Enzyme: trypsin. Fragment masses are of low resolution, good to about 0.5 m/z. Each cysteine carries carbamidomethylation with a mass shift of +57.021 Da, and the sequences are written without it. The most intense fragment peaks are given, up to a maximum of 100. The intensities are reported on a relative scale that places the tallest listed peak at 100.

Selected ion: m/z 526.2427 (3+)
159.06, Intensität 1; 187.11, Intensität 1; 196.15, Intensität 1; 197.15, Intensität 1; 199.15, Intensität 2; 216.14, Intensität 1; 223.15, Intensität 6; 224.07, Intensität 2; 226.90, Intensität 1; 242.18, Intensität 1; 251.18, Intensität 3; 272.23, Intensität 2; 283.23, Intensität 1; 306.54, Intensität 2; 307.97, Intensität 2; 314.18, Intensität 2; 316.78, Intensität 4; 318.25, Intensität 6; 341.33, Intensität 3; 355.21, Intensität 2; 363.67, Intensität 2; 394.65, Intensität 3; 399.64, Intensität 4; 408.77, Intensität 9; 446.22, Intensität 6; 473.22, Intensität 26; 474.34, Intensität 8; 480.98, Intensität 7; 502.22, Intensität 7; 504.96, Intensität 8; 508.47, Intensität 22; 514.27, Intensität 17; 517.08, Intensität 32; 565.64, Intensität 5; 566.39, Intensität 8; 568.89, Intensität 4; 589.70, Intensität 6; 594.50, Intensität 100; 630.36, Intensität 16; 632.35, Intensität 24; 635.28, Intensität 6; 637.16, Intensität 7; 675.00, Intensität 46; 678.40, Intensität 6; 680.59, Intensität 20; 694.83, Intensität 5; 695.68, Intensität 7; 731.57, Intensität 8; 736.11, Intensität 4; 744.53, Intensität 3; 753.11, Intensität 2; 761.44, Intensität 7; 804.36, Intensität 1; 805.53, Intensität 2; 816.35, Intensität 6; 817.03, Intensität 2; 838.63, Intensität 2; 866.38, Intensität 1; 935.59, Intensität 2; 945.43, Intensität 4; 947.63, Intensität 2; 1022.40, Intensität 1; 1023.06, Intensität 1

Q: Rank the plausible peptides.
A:
#1 DRPSSSWEWQNGK (confidence 99%)

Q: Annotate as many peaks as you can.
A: 316.78 [y5^2], 318.25 [y3], 408.77 [b7^2], 446.22 [y4], 473.22 [b8^2], 566.39 [b9^2], 630.36 [b6], 632.35 [y5], 678.40 [b11-H2O^2], 731.57 [y12^2], 761.44 [y6], 816.35 [b7], 945.43 [b8]

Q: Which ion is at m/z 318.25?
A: Peak at m/z 318.25, assigned y3: the last 3 residues (NGK), charge 1+.

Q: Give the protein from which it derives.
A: Bleomycin resistance protein (NWMN_2420, A0A0H3KF41), residues 126 to 138.

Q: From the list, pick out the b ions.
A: b6, b7, b8 and b9.